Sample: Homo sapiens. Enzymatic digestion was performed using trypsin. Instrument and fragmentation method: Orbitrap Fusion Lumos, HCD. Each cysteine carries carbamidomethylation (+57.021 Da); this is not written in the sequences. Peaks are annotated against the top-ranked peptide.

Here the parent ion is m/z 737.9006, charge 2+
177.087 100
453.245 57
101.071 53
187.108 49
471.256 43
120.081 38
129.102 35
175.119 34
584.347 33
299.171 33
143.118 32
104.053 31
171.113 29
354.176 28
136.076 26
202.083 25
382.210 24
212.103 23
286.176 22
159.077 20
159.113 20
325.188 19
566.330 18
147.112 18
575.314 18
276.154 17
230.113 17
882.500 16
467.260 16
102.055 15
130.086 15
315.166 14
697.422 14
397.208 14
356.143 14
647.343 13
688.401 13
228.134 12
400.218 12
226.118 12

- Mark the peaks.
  [(177.09, "y2 +SA"), (276.15, "y3 +V"), (171.11, "b2 +AV"), (299.17, "b3 +Q"), (400.22, "b4 +T"), (471.26, "b5 +A"), (584.35, "b6 +I"), (697.42, "b7 +L"), (882.50, "b10 +GGA"), (159.08, "y2-H2O"), (382.21, "b4-H2O"), (453.25, "b5-H2O"), (566.33, "b6-H2O"), (143.12, "a2"), (159.11, "internal-SV-CO"), (187.11, "internal-SV"), (212.10, "internal-QT-H2O"), (228.13, "internal-VQ"), (230.11, "internal-QT"), (286.18, "internal-TAI"), (101.07, "imm(Q)"), (104.05, "imm(M)")]

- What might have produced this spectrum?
  AVQTAILGGAMSVVSA
Posterior probability: 0.99

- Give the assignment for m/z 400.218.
  Peak m/z 400.218 -> b4: the first 4 residues (AVQT), charge 1+.

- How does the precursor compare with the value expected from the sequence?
  The computed m/z is 737.9003; the error is therefore +0.4 ppm.

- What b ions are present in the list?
  b2, b3, b4, b5, b6, b7 and b10.

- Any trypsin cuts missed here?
  Zero.